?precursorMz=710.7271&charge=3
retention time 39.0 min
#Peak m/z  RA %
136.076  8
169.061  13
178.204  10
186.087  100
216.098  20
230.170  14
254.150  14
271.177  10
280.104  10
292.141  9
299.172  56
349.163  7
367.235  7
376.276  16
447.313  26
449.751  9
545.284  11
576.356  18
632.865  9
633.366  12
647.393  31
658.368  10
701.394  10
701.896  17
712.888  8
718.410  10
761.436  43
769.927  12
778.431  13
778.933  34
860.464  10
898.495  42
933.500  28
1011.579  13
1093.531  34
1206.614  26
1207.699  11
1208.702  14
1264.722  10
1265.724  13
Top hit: ANIIYPGHGPVIHNAEAK(+229.16) (near certain, 99%)
Mods: a TMT 6/10/11-plex tag on K18; Chemical formula: C94[13C]4H153N26[15N]O26; Mass error: +0.5 ppm; Source protein: Endoribonuclease LACTB2 (Lactb2, Q99KR3); Protein positions: 192-209; Species: Mus musculus
Identified fragments:
- b2, 186.087
- b3, 299.172
- y5, 761.436
- y6, 898.495
- y4, 647.393
- y2, 447.313
- y3, 576.356
- y1, 376.276
- internal GPV, 254.150
- y9 iso1, 1208.702
- cleaved tag, 230.170
- b2-NH3, 169.061
- y13++, 778.431
- y10 iso1, 1265.724
- y7, 1011.579
- y10++ iso1, 633.366
- y9, 1207.699
- internal PGHGPV, 545.284
- y10, 1264.722
- y11++, 701.394
- a3, 271.177
- y10++, 632.865
- y6++, 449.751
- internal PGH, 292.141
- imm. Y, 136.076
- internal PGHG, 349.163
- internal GPVI, 367.235

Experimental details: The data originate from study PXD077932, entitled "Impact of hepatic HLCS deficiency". Taxonomy: Mus musculus. Sample conditions: run type: fraction series; material: liver; genotype: Hlcs floxed; time: 24 h fasted; tmt mix: eGFP-injected control and iCre-injected Hlcs liver knockout; fraction: 15. Protein digestion was performed with trypsin. Recorded with HCD fragmentation (instrument: Orbitrap Fusion Lumos).